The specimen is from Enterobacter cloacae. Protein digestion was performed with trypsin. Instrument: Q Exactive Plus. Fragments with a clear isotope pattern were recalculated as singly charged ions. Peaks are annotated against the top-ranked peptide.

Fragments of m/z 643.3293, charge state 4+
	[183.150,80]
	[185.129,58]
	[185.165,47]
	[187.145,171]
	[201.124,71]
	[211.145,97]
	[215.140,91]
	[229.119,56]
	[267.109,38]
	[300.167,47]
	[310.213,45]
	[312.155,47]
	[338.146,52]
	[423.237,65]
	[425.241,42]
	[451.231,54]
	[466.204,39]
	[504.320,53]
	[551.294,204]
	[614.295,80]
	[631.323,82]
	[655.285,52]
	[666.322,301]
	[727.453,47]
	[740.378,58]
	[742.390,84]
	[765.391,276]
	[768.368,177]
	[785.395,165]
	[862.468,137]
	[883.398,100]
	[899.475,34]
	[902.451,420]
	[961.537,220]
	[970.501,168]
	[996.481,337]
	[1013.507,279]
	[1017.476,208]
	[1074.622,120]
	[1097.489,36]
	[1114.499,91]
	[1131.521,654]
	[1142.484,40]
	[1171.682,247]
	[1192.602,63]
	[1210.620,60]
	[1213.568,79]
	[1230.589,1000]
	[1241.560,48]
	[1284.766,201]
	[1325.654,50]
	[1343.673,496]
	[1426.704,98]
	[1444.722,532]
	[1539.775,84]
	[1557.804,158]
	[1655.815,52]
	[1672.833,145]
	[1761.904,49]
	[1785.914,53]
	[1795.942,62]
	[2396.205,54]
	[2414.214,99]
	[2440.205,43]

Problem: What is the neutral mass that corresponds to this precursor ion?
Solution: Applying (m/z − 1.00728) × 4 yields 2569.288 Da.

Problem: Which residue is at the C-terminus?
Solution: The residue is arginine (R).

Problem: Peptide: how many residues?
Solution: It contains 21 residues.

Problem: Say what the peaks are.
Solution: {"y3": 423.237, "y4": 551.294, "y5": 666.322, "y6": 765.391, "y7": 902.451, "y8": 1017.476, "y9": 1131.521, "y10": 1230.589, "y11": 1343.673, "y12": 1444.722, "y13": 1557.804, "y14": 1672.833, "y15": 1785.914, "b2": 185.129, "b4": 451.231, "b5": 614.295, "b6": 785.395, "b7³⁺": 300.167, "b8": 1013.507, "b20": 2396.205, "y9-NH3": 1114.499, "y10-NH3": 1213.568, "y11-H2O": 1325.654, "y12-H2O": 1426.704, "y14-NH3": 1655.815, "y16-NH3²⁺": 970.501, "y20-NH3": 2440.205, "b6-NH3": 768.368, "b8-NH3": 996.481, "b10-NH3": 1210.620, "internal-LT-CO": 187.145, "internal-LD-CO": 201.124, "internal-LT": 215.140, "internal-LD": 229.119, "internal-EH": 267.109, "internal-AEH": 338.146, "internal-VNDH": 466.204}

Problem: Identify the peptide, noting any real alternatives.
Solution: IAEHYK[+43.0058]LDLTIVNDHVDQTFR 90%